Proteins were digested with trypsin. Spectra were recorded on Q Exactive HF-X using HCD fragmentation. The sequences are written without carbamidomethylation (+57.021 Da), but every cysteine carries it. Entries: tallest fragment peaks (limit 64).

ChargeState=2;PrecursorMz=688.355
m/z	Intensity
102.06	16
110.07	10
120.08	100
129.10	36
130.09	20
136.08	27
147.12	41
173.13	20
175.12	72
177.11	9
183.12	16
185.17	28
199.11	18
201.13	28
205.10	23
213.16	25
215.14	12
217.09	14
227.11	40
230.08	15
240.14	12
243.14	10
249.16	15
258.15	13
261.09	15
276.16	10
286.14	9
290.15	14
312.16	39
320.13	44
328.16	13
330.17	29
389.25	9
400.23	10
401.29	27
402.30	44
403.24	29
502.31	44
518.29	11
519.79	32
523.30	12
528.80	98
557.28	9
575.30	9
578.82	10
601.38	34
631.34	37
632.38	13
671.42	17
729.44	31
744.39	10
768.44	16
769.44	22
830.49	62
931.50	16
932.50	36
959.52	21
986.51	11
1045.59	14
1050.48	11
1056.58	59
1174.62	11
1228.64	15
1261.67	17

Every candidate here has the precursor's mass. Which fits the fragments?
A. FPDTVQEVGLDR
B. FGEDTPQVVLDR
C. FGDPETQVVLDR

C

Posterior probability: 99%
Fragment ions: immonium E (102.06) | immonium F (120.08) | y(1) (175.12) | a(2) (177.11) | int VL-CO (185.17) | int PE-CO (199.11) | b(2) (205.10) | int VL (213.16) | int PE (227.11) | y(2) (290.15) | b(3) (320.13) | int PET (328.16) | y(3) (403.24) | y(4) (502.31) | y(9)-H2O++ (519.79) | y(9)++ (528.80) | y(5) (601.38) | y(6) (729.44) | y(7) (830.49) | y(8) (959.52) | y(9) (1056.58) | y(11) (1228.64)